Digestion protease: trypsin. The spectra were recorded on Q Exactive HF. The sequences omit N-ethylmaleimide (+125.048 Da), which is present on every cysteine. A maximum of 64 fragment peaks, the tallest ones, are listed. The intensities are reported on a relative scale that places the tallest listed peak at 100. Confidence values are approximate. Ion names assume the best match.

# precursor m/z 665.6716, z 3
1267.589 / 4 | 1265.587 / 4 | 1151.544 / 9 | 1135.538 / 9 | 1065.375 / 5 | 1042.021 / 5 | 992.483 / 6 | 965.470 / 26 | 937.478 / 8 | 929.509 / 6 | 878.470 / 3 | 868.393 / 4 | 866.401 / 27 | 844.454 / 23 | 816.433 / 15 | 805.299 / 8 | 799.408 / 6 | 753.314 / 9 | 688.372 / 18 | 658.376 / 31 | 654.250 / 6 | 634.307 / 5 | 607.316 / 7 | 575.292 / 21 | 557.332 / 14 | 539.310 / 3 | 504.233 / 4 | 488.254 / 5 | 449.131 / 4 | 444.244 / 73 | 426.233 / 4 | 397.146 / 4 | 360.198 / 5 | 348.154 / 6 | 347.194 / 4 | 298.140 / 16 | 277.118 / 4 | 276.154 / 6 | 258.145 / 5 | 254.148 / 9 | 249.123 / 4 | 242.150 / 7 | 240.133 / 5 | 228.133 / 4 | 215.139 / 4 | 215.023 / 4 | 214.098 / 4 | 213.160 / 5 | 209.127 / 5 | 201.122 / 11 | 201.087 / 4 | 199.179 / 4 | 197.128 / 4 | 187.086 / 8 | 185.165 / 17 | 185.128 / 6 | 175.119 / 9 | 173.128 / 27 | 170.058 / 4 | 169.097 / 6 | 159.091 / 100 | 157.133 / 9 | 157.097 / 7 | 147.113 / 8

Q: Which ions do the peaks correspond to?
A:
- 147.113: y(1)+ +K
- 276.154: y(2)+ +E
- 347.194: y(3)+ +A
- 444.244: y(4)+ +P
- 557.332: y(5)+ +L
- 658.376: y(6)+ +T
- 844.454: y(7)+ +W
- 213.160: b(2)+ +LV
- 607.316: b(5)+ +EQH
- 866.401: b(8)+ +GSD
- 965.470: b(9)+ +V
- 1151.544: b(10)+ +W
- 258.145: y(2)-H2O+
- 426.233: y(4)-H2O+
- 185.165: a(2)+
- 937.478: a(9)+
- 169.097: int(PA)
- 197.128: int(TL-H2O)
- 201.087: int(AE)
- 215.139: int(TL)
- 298.140: int(PAE)
- 397.146: int(HGSD)
- 159.091: Imm-W

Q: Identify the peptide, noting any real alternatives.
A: LVEQHGSDVWWTLPAEK (very high, 99%)